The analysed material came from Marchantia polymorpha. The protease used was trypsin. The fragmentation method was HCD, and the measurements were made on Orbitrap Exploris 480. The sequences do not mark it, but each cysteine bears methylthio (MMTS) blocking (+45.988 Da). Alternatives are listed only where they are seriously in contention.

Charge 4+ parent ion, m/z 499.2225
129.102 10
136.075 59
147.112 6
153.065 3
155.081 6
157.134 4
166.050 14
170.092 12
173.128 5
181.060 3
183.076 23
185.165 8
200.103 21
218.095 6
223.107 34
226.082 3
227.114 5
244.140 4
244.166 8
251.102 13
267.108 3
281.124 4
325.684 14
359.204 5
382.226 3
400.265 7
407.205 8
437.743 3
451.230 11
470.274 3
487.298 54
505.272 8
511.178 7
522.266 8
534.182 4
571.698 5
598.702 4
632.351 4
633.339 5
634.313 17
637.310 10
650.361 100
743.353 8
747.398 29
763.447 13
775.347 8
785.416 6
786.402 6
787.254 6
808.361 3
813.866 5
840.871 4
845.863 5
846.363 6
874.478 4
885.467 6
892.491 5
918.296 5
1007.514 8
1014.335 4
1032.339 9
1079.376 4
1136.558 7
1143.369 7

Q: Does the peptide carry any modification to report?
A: Yes (oxidation on M5).

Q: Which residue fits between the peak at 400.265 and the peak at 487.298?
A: The match is serine (S): gap 87.033, residue mass 87.032.

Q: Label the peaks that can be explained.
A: 129.102 y_1-H2O; 136.075 imm(Y); 147.112 y_1; 183.076 b_2-NH3; 200.103 b_2; 223.107 int YS-CO; 244.140 int SR; 244.166 y_2; 251.102 int YS; 267.108 int EH; 325.684 y_5(2+); 382.226 y_6(2+); 400.265 y_3; 407.205 int YSR; 437.743 y_7-H2O(2+); 470.274 y_4-NH3; 487.298 y_4; 511.178 int EHED; 632.351 y_5-H2O; 633.339 y_5-NH3; 637.310 y_10(2+); 650.361 y_5; 743.353 y_12-CH4SO(2+); 763.447 y_6; 775.347 y_12(2+); 840.871 y_13(2+); 874.478 y_7-H2O; 892.491 y_7; 1007.514 y_8; 1136.558 y_9

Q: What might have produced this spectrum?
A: AQNMM(ox)EHEDEIYSRPK
Estimated confidence: 90%
Other contenders: AQNM(ox)MEHEDEIYSRPK - 5%
Localization is not certain.